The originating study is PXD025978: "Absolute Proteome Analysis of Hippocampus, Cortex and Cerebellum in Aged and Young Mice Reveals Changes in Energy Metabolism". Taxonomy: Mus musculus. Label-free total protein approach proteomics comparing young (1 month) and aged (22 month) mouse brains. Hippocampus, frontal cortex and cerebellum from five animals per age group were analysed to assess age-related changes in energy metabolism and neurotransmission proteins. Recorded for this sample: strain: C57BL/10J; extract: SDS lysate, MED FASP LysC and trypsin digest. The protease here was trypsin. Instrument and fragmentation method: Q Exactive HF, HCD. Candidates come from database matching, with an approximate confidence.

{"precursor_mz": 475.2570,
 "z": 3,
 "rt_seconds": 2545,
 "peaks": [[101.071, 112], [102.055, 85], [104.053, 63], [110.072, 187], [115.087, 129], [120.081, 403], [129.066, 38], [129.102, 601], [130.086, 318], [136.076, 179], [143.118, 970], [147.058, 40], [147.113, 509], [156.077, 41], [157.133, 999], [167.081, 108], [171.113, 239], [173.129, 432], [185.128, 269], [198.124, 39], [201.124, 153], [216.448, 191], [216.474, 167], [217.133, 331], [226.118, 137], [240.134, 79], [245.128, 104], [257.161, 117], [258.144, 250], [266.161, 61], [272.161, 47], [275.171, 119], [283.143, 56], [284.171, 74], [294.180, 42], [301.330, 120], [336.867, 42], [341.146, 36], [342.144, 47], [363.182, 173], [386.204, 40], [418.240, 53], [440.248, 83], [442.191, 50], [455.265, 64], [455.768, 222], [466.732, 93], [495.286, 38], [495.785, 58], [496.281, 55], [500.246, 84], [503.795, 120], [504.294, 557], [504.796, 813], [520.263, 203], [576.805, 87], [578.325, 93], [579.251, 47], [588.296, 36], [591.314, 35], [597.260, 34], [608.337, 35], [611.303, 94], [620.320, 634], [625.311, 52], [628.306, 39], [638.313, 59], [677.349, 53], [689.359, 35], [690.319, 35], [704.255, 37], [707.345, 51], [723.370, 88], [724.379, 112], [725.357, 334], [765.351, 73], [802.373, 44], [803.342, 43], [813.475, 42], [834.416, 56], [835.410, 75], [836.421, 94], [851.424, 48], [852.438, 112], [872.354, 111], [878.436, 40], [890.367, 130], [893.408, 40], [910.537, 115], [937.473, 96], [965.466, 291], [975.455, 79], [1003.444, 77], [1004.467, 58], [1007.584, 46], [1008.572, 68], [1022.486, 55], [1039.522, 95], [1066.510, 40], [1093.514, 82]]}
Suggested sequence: ALSITSRGSFEQK
Estimated confidence: high
Monoisotopic mass: 1422.7467 Da; Error: +1.7 ppm; Intensity explained: 35%; Protein match: Visinin-like protein 1 (Vsnl1, P62761); Precursor neutral mass: 1422.749 Da; Cleavage: one end was not made by the enzyme
Fragment annotation: y1 +K = 147.113; y2 +Q = 275.171; y5 +SFE = 638.313; y9 = 1039.522; y9^2 = 520.263; y10^2 +I = 576.805; y11^2 +S = 620.320; b2 +AL = 185.128; b3 +S = 272.161; y1-H2O = 129.102; y1-NH3 = 130.086; y2-H2O = 257.161; y2-NH3 = 258.144; y3-H2O = 386.204; y7-NH3 = 834.416; y9-NH3 = 1022.486; a2 = 157.133; Imm-Q = 101.071; Imm-E = 102.055; Imm-F = 120.081